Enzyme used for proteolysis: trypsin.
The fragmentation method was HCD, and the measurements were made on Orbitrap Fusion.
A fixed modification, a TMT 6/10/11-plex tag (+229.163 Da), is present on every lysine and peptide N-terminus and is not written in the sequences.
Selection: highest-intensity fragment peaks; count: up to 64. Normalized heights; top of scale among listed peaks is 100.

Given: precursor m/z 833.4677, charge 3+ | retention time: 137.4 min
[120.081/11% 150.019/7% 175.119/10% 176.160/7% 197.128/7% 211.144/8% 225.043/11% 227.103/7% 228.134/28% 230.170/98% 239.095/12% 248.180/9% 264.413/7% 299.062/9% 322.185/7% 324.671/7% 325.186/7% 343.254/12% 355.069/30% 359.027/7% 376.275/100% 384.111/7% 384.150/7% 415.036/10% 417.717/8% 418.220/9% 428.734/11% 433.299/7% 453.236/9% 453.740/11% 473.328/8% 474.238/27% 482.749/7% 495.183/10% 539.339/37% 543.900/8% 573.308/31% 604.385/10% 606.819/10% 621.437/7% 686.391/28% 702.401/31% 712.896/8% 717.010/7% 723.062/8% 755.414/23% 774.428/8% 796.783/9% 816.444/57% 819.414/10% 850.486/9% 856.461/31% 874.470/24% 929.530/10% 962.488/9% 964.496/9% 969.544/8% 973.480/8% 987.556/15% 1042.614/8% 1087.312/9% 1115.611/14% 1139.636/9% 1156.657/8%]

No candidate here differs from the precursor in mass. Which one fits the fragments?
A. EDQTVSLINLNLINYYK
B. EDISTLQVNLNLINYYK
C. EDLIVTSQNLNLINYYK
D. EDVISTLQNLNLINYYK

EDVISTLQNLNLINYYK, listed as D. b and y ion matches: 9 for A, 9 for B, 10 for C and 13 for D.

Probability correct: 99%
Fragment ions: 228.134 internal NL, 230.170 intact tag, 376.275 y1, 474.238 b2, 539.339 y2, 573.308 b3, 686.391 b4, 702.401 y3, 755.414 b5-H2O, 816.444 y4, 856.461 b6-H2O, 874.470 b6, 929.530 y5, 969.544 b7-H2O, 987.556 b7, 1042.614 y6, 1115.611 b8, 1139.636 y7-NH3, 1156.657 y7